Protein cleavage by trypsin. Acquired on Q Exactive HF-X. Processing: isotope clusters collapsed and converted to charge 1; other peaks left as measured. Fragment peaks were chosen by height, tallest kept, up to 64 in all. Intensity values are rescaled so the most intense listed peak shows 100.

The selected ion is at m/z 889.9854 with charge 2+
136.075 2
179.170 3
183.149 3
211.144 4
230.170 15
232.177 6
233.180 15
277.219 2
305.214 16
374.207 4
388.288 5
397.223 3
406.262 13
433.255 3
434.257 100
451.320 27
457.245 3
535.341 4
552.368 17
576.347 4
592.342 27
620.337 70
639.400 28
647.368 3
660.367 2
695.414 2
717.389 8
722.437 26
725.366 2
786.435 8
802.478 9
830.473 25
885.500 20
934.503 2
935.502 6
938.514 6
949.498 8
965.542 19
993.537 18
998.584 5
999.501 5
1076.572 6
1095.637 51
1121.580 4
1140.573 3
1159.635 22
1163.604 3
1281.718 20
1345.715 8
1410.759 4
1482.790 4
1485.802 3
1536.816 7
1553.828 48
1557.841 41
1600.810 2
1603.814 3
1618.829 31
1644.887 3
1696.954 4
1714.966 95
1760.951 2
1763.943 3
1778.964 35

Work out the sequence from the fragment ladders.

The precursor is at m/z 889.9854, its charge is 2+, and its neutral mass is 1777.956 Da.

Reading from the C-terminal end, the y series starts at water plus a proton (19.018):
y1 451.320: +432.302 = K(+304.21)
y2 552.368: +101.048 = T
y3 639.400: +87.032 = S
y4 786.435: +147.035 = M(+15.99)
y5 949.498: +163.063 = Y
y7 1159.635: +210.137 = perhaps L/I + P (order unknown)
y8 1345.715: +186.080 = W
Subtract the last y ion from the whole peptide (MH+): 433.25 = E with the terminal +304.21

Take a proton (1.007) as the start and read the b series from the N-terminus:
b1 434.257: +433.250 = E with the terminal +304.21
b2 620.337: +186.080 = W
b3 717.389: +97.052 = P
b4 830.473: +113.084 = L/I
b5 993.537: +163.064 = Y
b6 1140.573: +147.036 = M(+15.99)
Step from the final b ion to the whole peptide (MH+ - H2O): 620.38 = a gap that this step does not resolve

Answer: the peptide is [+304.2071]-EWPLYM[+15.9949]STK[+304.2071], with calculated mass 1777.957 Da. These steps cannot tell L from I.

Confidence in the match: high
Interpreted peaks: 434.257 [b1], 620.337 [b2], 1095.637 [y7-CH4SO], 1778.964 [precursor], 639.400 [y3], 592.342 [a2], 451.320 [y1], 722.437 [y4-CH4SO], 830.473 [b4], 1159.635 [y7], 885.500 [y5-CH4SO], 1281.718 [y8-CH4SO], 965.542 [a5], 993.537 [b5], 552.368 [y2], 305.214 [intact tag], 406.262 [a1], 802.478 [a4], 786.435 [y4], 949.498 [y5], 1345.715 [y8], 717.389 [b3], 1076.572 [b6-CH4SO], 998.584 [y6-CH4SO], 211.144 [internal PL], 535.341 [y2-NH3], 374.207 [internal PLY], 183.149 [internal PL-CO], 1140.573 [b6], 397.223 [internal WPL], 1163.604 [b7-CH4SO], 136.075 [imm. Y]